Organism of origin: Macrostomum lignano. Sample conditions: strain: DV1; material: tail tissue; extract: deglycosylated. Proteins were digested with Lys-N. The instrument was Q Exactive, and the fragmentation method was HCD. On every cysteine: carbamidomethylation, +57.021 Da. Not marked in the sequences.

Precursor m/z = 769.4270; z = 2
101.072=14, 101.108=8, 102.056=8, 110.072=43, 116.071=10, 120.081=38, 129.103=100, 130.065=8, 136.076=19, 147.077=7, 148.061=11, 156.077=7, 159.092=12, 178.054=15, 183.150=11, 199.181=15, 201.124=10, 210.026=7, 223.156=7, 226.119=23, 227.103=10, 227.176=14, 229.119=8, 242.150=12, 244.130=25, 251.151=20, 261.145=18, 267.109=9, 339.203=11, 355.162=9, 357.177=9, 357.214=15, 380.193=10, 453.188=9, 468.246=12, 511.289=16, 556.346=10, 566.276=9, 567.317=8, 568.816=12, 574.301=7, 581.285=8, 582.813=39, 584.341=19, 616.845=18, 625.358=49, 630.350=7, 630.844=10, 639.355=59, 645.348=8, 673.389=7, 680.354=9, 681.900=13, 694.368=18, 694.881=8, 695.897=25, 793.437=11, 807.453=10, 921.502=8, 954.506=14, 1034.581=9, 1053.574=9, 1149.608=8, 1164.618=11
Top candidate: KDLQVKWEHLLE
Reliability: 99%
Mods: none
Error: +6.1 ppm
Share of listed intensity explained: 58%
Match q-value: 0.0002
Stretches of unproven order: K1-D2, K6-E8
Interpreted peaks: b10++ 639.355 | H immonium 110.072 | b9++ 582.813 | b11++ 695.897 | b2+ 244.130 | b2-H2O+ 226.119 | HL internal 251.151 | b5+ 584.341 | y2+ 261.145 | y4+ 511.289 | LL-CO internal 199.181 | b3+ 357.214 | y7+ 954.506 | LL internal 227.176 | Q immonium 101.072 | b4-NH3+ 468.246 | LQ internal 242.150 | W immonium 159.092 | b3-H2O+ 339.203 | b9+ 1164.618 | y1+ 148.061 | b10-NH3++ 630.844 | b2-NH3+ 227.103 | a5+ 556.346 | DL-CO internal 201.124 | EHL internal 380.193 | EH internal 267.109 | WEH internal 453.188 | DLQ internal 357.177 | y8+ 1053.574 | WEHL internal 566.276 | DL internal 229.119 | KWEH internal 581.285 | a1+ 101.108 | E immonium 102.056 | b5-NH3+ 567.317 | b9-NH3++ 574.301 | HL-CO internal 223.156 | b10-H2O++ 630.350